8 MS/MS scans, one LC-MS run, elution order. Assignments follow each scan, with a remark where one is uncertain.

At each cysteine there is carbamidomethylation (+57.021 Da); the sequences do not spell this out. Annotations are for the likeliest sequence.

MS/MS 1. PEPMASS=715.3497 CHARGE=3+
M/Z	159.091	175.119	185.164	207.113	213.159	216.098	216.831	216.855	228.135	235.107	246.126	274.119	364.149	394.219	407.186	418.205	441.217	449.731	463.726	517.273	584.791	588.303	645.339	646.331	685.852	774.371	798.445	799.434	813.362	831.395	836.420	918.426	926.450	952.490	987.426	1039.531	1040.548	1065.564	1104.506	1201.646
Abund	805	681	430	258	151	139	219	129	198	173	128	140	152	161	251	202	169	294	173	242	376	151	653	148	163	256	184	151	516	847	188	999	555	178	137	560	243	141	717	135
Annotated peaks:
175.119 → y1 +R
418.205 → y3 +QD
517.273 → y4 +V
588.303 → y5 +A
645.339 → y6 +G
774.371 → y7 +E
831.395 → y8 +G
918.426 → y9 +S
1104.506 → y10 +W
813.362 → b6
407.186 → b6(2+)
926.450 → b7 +I
463.726 → b7(2+)
1039.531 → b8 +I
274.119 → b2-18
228.135 → internal-VQ
159.091 → W immonium
ID: YQQHQQIIWSGEGAVQDR at M+1, firm, 99%
Mods: none; Theoretical neutral mass: 2142.0243 Da; Neutral mass: 2143.027 Da (M+1 peak)

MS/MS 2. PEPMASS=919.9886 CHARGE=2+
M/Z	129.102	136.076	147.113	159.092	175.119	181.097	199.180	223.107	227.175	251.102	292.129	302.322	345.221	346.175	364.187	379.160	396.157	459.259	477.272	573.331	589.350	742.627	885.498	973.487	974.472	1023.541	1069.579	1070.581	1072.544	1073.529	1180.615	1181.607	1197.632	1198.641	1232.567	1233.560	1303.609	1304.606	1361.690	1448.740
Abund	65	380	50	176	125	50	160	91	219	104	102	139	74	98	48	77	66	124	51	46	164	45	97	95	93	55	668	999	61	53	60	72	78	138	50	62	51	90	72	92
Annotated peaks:
175.119 → y1 +R
589.350 → y5
885.498 → y8 +PAQ
1069.579 → y10 +PS
1197.632 → y11 +Q
227.175 → b2 +LL
477.272 → b4 +YS
1180.615 → y11-17
459.259 → b4-18
199.180 → a2
346.175 → internal-LYS-18
364.187 → internal-LYS
379.160 → internal-SYQ
136.076 → Y immonium
1070.581 → y10 iso1
1198.641 → y11 iso1
ID: LLYSYQPSPAQPAFVR at M+2, fair, 75% / LLYSYQ[Deamidated]PSPAQPAFVR at M+1, speculative, 10%
Neutral mass: 1837.963 Da (M+2 peak)

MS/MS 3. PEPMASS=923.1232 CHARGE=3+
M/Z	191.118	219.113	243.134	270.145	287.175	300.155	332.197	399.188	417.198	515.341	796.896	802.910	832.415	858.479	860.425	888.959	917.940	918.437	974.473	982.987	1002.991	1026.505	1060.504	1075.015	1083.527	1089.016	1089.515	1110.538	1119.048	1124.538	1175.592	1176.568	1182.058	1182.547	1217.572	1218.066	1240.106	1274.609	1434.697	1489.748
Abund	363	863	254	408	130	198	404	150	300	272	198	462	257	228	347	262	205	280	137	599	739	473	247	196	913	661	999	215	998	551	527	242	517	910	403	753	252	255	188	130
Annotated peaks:
515.341 → y4
858.479 → y7 +EVD
1175.592 → y10 +TTD
796.896 → y15(2+)
832.415 → y16(2+) +A
888.959 → y17(2+) +L
982.987 → y19(2+) +GM
1026.505 → y20(2+) +S
1083.527 → y21(2+) +N
1119.048 → y22(2+) +A
1240.106 → y24(2+) +EL
417.198 → b4
974.473 → y19-17(2+)
1075.015 → y21-17(2+)
1110.538 → y22-17(2+)
270.145 → b3-18
399.188 → b4-18
300.155 → internal-DAL
ID: SSLELANSGMLASTTGATTDEVDALRR at M+1, good, 90%
Mods: none; Theoretical neutral mass: 2765.3502 Da; Neutral mass: 2766.348 Da (M+1 peak)

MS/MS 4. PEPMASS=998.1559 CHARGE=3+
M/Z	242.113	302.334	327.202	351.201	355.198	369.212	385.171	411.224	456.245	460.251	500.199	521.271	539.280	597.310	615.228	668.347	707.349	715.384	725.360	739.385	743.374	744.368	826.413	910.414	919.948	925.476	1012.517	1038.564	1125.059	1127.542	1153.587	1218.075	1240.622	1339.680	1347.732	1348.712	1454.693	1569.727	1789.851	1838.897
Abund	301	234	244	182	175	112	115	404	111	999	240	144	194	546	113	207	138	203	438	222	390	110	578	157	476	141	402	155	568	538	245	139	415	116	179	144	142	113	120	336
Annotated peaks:
460.251 → y4
597.310 → y5 +H
668.347 → y6 +A
739.385 → y7 +A
826.413 → y8 +S
925.476 → y9 +V
1012.517 → y10 +S
1127.542 → y11 +D
1240.622 → y12 +I
1339.680 → y13 +V
1569.727 → y15 +DD
1838.897 → y18 +PAT
919.948 → y18(2+)
1125.059 → y22(2+)
1218.075 → y23(2+) +W
242.113 → b3 +SPG
355.198 → b4 +L
456.245 → b5 +T
743.374 → b7 +TW
1038.564 → b10 +PVV
1153.587 → b11 +D
539.280 → b6-18
725.360 → b7-18
327.202 → a4
369.212 → internal-PGLT
385.171 → internal-DPAT
411.224 → internal-PVVD
500.199 → internal-PATDD
ID: SPGLTTWPVVDPATDDVIDSVSAAHPTSR at M+1, good, 90%
Mods: none; Theoretical neutral mass: 2990.4621 Da; Neutral mass: 2991.446 Da (M+1 peak)

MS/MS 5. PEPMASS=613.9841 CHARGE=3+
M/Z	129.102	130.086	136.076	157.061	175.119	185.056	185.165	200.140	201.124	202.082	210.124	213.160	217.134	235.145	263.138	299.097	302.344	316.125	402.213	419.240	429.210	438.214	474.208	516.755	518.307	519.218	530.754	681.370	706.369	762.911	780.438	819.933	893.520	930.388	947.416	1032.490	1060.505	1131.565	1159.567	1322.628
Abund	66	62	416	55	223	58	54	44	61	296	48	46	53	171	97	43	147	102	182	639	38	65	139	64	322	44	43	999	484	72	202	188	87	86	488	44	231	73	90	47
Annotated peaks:
175.119 → y1 +R
419.240 → y3 +PF
210.124 → y3(2+)
518.307 → y4 +V
681.370 → y5 +Y
780.438 → y6 +V
893.520 → y7 +L
706.369 → y12(2+)
762.911 → y13(2+) +L
819.933 → y14(2+) +N
202.082 → b2 +SN
316.125 → b3 +N
429.210 → b4 +L
947.416 → b9
1060.505 → b10 +L
1159.567 → b11 +V
1322.628 → b12 +Y
402.213 → y3-17
185.056 → b2-17
299.097 → b3-17
930.388 → b9-17
185.165 → internal-LV-28
213.160 → internal-LV
235.145 → internal-VY-28
263.138 → internal-VY
519.218 → internal-PNGLD[Cation:Na]
136.076 → Y immonium
ID: SNNLPNGLDLVYVPFR and a sodium ion in place of a proton (+21.982 Da), position not fixed by the fragments, good, 90%
Neutral mass: 1838.930 Da

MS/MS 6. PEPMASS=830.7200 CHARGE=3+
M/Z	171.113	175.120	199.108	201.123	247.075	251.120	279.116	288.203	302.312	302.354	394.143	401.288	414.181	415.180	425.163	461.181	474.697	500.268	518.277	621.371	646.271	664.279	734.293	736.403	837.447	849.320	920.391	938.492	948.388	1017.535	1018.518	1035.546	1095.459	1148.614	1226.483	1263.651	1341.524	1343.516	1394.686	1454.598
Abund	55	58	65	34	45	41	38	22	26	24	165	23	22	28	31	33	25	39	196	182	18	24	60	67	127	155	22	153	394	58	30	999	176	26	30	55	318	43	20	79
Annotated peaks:
175.120 → y1 +R
288.203 → y2 +L
401.288 → y3 +L
621.371 → y5 +GY
736.403 → y6 +D
837.447 → y7 +T
938.492 → y8 +T
1035.546 → y9 +P
518.277 → y9(2+)
1148.614 → y10 +I
1263.651 → y11 +D
1394.686 → y12 +M
461.181 → b4
734.293 → b6 +CI
849.320 → b7 +D
425.163 → b7(2+)
948.388 → b8 +V
474.697 → b8(2+)
1095.459 → b9 +F
1226.483 → b10 +M
1341.524 → b11 +D
1454.598 → b12 +I
1017.535 → y9-18
1018.518 → y9-17
920.391 → a8
171.113 → internal-PT-28
199.108 → internal-PT
247.075 → internal-MD
251.120 → internal-FM-28
279.116 → internal-FM
394.143 → internal-FMD
415.180 → internal-PTTD
ID: KGCDCIDVFMDIPTTDGYLLR at M+1, firm, 99%
Mods: only the fixed ones; Theoretical neutral mass: 2488.1437 Da; Neutral mass: 2489.138 Da (M+1 peak)

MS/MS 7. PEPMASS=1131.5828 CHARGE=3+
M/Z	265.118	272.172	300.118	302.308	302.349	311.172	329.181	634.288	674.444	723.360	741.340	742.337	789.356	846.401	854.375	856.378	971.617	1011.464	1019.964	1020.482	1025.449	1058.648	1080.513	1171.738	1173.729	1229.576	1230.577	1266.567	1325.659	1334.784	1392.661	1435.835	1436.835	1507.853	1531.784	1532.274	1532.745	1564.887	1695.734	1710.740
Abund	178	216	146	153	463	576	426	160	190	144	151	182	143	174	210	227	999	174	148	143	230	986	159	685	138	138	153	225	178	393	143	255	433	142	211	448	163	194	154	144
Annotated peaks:
674.444 → y6
971.617 → y9 +PTV
1058.648 → y10 +S
1171.738 → y11 +L
1334.784 → y12 +Y
1435.835 → y13 +T
1325.659 → y25(2+)
1531.784 → y29(2+)
329.181 → b3 +QSI
311.172 → b3-18
723.360 → b7-18
1229.576 → b12-17
1392.661 → b13-17
789.356 → b15-18(2+)
1019.964 → b20-18(2+)
265.118 → internal-TY
300.118 → internal-PDS
1230.577 → b12-17 iso1
1436.835 → y13 iso1
1532.274 → y29(2+) iso1
ID: QSIPDSLPQ[Deamidated]HAAYADMTGATYLSPTVTSLILK at M+2, fair, 75% / QSIPDSLPQHAAYADMTGATYLSPTVTSLILK at M+3, speculative, 15%
Neutral mass: 3391.727 Da (M+2 peak)

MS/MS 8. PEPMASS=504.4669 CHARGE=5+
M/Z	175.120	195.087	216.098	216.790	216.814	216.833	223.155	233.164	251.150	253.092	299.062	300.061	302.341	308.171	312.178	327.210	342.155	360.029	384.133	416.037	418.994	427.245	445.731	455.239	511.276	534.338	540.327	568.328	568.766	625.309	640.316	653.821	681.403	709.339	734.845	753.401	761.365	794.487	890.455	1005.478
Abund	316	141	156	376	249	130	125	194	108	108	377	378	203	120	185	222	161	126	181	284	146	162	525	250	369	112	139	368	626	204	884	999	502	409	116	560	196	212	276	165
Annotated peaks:
175.120 → y1 +R
312.178 → y2 +H
511.276 → y4 +AQ
640.316 → y5 +E
753.401 → y6 +I
890.455 → y7 +H
445.731 → y7(2+)
1005.478 → y8 +D
568.766 → y9(2+) +M
625.309 → y10(2+) +I
653.821 → y11(2+) +G
761.365 → y13(2+) +SQ
455.239 → b4
568.328 → b5 +I
681.403 → b6 +I
794.487 → b7 +L
709.339 → y12-17(2+)
233.164 → a2
427.245 → a4
540.327 → a5
195.087 → internal-GH
216.098 → internal-SQ
223.155 → internal-HI-28
251.150 → internal-HI
253.092 → internal-DH
308.171 → internal-GHI
342.155 → internal-FGH
384.133 → internal-MDH
ID: LFGHIILTTSQGIMDHIEAQHR at M+1, firm, 99%
Mods: none; Theoretical neutral mass: 2516.2958 Da; Neutral mass: 2517.298 Da (M+1 peak)

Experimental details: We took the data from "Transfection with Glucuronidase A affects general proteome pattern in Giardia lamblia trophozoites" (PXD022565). Taxonomy: Giardia duodenalis assemblage B. Experimental condition: strain: WBC6; material: trophozoites; genotype: wild type (untransfected); medium: modified TYI-S-33. Enzyme used for proteolysis: trypsin. Instrument: Q Exactive HF, HCD.